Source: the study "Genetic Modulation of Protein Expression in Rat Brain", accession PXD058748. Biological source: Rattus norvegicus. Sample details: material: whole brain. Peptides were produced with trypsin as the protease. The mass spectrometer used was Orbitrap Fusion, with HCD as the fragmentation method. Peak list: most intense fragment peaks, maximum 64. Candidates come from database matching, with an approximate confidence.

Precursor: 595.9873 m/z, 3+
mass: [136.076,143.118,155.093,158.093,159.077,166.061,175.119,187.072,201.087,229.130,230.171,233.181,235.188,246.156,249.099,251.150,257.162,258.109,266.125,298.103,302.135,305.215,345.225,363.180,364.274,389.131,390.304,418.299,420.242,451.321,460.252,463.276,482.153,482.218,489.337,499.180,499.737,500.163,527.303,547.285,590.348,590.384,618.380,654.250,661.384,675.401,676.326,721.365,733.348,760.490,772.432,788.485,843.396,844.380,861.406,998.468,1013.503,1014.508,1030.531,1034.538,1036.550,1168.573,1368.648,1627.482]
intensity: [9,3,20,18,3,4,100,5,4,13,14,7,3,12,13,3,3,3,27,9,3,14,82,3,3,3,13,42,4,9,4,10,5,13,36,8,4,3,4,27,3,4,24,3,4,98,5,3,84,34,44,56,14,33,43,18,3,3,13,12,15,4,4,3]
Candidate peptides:
#1 (tmtpro)-LAEGLHQGESDVAR (near certain)
Elemental formula: C69[13C]7H125N21[15N]2O26
Explained intensity: 78%
Cleavages seen: 13 of 13
Neutral mass: 1784.940 Da
Stretches of unproven order: none
Peak assignments:
y1-17: 158.093
int(EG-28): 159.077
y1: 175.119
int(EG): 187.072
int(AE): 201.087
y2-17: 229.130
y2: 246.156
int(LH): 251.150
int(AEG): 258.109
int(HQ): 266.125
int(SDV): 302.135
intact tag: 305.215
y3: 345.225
int(GESD): 389.131
a1: 390.304
b1: 418.299
y4: 460.252
b6^2: 463.276
b2: 489.337
y9^2: 499.737
b7^2: 527.303
y5: 547.285
a3: 590.384
b3: 618.380
b4: 675.401
y6: 676.326
b11^2: 721.365
y7: 733.348
a5: 760.490
b5: 788.485
y8-18: 843.396
y8-17: 844.380
y8: 861.406
y9: 998.468
y11: 1168.573
y13: 1368.648